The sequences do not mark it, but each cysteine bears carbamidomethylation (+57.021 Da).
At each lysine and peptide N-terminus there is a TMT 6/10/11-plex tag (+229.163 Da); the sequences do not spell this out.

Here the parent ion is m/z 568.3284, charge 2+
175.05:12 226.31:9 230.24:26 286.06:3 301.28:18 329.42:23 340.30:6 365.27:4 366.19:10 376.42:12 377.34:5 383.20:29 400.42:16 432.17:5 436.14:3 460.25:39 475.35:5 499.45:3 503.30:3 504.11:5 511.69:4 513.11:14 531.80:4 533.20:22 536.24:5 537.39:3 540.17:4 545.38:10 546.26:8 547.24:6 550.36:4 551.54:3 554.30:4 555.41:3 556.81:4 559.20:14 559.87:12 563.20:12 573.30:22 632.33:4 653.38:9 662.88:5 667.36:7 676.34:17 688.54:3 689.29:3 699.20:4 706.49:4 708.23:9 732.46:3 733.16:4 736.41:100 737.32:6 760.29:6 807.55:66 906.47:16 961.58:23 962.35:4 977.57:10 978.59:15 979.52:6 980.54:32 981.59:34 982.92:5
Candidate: VMLYPQR
Confidence in the match: 0.98
Runners-up: none close
Modifications: only the fixed ones; Elemental formula: C49[13C]4H87N12[15N]O12S; Explained intensity: 53%; Cleavages seen: 5 of 6; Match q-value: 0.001; Organism: Paratrimastix pyriformis; Residues the ladder does not order: P5-Q6
Identified fragments: y1 175.05 | y2-NH3 286.06 | a1 301.28 | b1 329.42 | y3-NH3 383.20 | y3 400.42 | a2 432.17 | b2 460.25 | a3 545.38 | prec-H2O++ 559.20 | y4 563.20 | b3 573.30 | y5 676.34 | b4 736.41 | b4 isotope 737.32 | y6 807.55 | b6 961.58

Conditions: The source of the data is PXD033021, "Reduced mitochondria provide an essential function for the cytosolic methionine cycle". The sample was sourced from Paratrimastix pyriformis. Recorded for this sample: material: cells; tmt channels: differential centrifugation subcellular fractions (LOPIT). Protease: trypsin. How were the spectra acquired? On Orbitrap Fusion, using CID. Fragment masses are of low resolution, good to about 0.5 m/z.